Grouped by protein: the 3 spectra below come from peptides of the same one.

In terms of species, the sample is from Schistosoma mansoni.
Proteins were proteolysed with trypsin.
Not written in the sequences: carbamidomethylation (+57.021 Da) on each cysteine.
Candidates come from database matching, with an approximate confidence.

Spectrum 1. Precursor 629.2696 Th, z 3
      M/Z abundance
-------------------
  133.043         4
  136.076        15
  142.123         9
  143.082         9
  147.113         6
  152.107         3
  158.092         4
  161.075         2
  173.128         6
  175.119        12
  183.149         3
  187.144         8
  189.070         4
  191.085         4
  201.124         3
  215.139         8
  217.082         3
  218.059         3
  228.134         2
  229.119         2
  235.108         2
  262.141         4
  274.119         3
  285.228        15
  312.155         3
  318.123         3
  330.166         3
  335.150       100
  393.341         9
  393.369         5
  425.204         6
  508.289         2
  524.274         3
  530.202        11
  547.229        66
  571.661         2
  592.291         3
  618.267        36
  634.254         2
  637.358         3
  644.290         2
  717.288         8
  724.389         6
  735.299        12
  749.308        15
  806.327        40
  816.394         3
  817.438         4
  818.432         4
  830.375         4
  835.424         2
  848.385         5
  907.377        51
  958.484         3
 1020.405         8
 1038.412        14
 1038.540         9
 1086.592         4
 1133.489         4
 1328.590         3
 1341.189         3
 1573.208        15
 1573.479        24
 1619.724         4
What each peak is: imm C(cam) (133.043), y1-NH3 (158.092), int. GM-CO (161.075), y1 (175.119), a2 (187.144), int. GM (189.070), b2 (215.139), y3-NH3²⁺ (217.082), int. GC (218.059), y4²⁺ (274.119), b3-H2O (312.155), y2-NH3 (318.123), b3 (330.166), y2 (335.150), y4-NH3 (530.202), y4 (547.229), y5 (618.267), b7-H2O (717.288), b7 (735.299), y6 (749.308), y7 (806.327), b8-H2O (830.375), b8 (848.385), y8 (907.377), y9-H2O (1020.405), y9 (1038.412), y10-H2O (1133.489)
Top hit: LTDSTGCIMTGMAPDCR
P(correct): 0.99
Not ruled out: none

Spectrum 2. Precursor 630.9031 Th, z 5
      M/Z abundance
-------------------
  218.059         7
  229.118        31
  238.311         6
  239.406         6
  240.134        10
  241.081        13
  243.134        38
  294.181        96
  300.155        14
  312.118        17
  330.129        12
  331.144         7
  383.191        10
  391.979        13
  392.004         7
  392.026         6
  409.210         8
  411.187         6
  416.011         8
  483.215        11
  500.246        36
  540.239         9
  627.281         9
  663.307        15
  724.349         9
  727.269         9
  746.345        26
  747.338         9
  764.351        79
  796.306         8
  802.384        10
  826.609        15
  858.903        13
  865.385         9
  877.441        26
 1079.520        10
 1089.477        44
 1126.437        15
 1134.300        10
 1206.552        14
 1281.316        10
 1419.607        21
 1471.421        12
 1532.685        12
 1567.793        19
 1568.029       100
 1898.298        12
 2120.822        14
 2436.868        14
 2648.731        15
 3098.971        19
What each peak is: int. GC (218.059), int. VE (229.118), b2-NH3 (240.134), int. LE (243.134), y2 (294.181), int. EAV (300.155), int. EEA-H2O (312.118), int. EEA (330.129), int. IGC (331.144), y3 (409.210), b4-NH3 (483.215), b4 (500.246), y4 (540.239), y5 (627.281), b5 (663.307), b6-H2O (746.345), b6-NH3 (747.338), b6 (764.351), y14²⁺ (802.384), y15²⁺ (858.903), y7 (865.385), b7 (877.441), y9 (1089.477), b10 (1206.552), y12 (1419.607), y13 (1532.685)
Top hit: KQENYTLEEAVELAIGCLSHTHSMDFK
P(correct): 0.99
Not ruled out: none

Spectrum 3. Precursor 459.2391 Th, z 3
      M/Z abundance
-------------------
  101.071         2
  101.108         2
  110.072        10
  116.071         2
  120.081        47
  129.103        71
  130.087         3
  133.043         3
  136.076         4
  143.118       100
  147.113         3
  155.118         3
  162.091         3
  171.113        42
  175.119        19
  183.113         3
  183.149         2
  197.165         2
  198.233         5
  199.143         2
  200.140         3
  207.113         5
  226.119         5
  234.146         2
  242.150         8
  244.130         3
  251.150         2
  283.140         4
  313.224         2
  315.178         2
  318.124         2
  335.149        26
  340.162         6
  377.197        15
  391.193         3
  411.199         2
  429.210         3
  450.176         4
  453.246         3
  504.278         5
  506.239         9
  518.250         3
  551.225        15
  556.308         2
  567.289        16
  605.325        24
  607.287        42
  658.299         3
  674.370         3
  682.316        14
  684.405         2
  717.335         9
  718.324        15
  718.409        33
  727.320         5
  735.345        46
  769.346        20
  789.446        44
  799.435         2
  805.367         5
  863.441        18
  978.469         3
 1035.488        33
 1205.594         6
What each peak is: imm Q (101.071), imm K (101.108), a2 (143.118), b2 (171.113), y1 (175.119), b3 (242.150), int. DK (244.130), y3 (377.197), int. GDKQ (429.210), y4 (506.239), y9²⁺ (518.250), y5 (607.287), y6-H2O (717.335), y6-NH3 (718.324), y6 (735.345), y7 (863.441), y8 (978.469), y9 (1035.488), y11 (1205.594)
Top hit: AVAVGDKQTEAMR
P(correct): 0.99
Not ruled out: none
Probably mixed in: TTHIGCGVTDCR, 3+, precursor 459.54. Ions: y2 (335.149), b3 (340.162), y3 (450.176), b4 (453.246), y4 (551.225), b7 (727.320)

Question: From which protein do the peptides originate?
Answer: Proteasome subunit alpha type-6 (A0A3Q0KVA6).

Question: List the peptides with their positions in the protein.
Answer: LTDSTGCIMTGMAPDCR (73-89), AVAVGDKQTEAMR (167-179), KQENYTLEEAVELAIGCLSHTHSMDFK (187-213).

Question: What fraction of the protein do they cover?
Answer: A total of 57 of 248 residues (23%).